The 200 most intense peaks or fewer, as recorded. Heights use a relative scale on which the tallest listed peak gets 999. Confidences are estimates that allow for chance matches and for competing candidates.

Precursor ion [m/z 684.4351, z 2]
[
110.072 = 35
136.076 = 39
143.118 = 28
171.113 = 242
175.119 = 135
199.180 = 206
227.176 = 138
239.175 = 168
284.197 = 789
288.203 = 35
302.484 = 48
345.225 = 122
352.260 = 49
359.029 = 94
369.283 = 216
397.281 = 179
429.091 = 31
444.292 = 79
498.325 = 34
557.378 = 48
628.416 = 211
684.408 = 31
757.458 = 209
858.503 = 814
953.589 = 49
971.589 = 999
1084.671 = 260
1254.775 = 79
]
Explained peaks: 175.119 is y1 +R | 288.203 is y2 +L | 345.225 is y3 +G | 444.292 is y4 +V | 557.378 is y5 +L | 628.416 is y6 +A | 757.458 is y7 +E | 858.503 is y8 +T | 971.589 is y9 +L | 1084.671 is y10 +I | 1254.775 is y12 +GL | 171.113 is b2 +IG | 284.197 is b3 +L | 397.281 is b4 +I | 143.118 is a2 | 369.283 is a4 | 199.180 is LI-CO internal | 227.176 is LI internal
Rank 1: IGLILTEALVGLR (0.99)
Molecular formula: C63H114N16O17 | Calculated mass: 1366.8548 Da | Error: +0.6 ppm | Backbone bonds with an ion: 12 of 12 | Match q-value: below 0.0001

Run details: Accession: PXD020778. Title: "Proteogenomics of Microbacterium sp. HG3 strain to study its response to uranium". The sample was prepared from Microbacterium sp. Sample details: strain: HG3. The protein sample was treated with trypsin for digestion. The measurements were made on Q Exactive HF.